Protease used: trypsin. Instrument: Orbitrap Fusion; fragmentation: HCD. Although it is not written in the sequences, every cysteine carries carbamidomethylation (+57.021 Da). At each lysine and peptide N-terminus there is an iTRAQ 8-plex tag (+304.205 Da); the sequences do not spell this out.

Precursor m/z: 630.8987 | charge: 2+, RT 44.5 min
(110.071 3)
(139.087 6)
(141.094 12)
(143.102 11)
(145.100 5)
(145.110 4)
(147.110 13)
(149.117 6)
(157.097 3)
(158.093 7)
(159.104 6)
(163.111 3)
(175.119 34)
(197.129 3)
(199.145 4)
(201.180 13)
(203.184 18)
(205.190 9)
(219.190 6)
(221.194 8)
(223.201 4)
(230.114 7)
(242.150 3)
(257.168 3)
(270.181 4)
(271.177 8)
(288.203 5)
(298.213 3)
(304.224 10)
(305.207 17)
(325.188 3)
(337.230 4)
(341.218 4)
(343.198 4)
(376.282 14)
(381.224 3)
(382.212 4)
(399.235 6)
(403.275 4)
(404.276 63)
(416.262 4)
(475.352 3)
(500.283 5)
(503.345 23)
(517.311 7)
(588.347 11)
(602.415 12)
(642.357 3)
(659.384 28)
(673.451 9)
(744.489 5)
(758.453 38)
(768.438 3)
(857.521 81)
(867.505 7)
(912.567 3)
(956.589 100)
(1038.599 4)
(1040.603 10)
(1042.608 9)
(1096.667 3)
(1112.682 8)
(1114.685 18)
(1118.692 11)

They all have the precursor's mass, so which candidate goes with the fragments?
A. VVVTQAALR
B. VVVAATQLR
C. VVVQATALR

Option B. Looking at matched b and y ions, we get 8 for A, 12 for B and 8 for C.

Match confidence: near certain
Identified fragments:
857.521	y8
758.453	y7
175.119	y1
659.384	y6
503.345	b2
376.282	a1
602.415	b3
588.347	y5
673.451	b4
271.177	y2-NH3
158.093	y1-NH3
230.114	int TQ
517.311	y4
399.235	y3-NH3
744.489	b5
288.203	y2
500.283	y4-NH3
199.145	int VV
341.218	int VVAA
270.181	int VVA
343.198	int TQL
416.262	y3
325.188	int TQL-H2O
475.352	a2
642.357	y6-NH3
242.150	int QL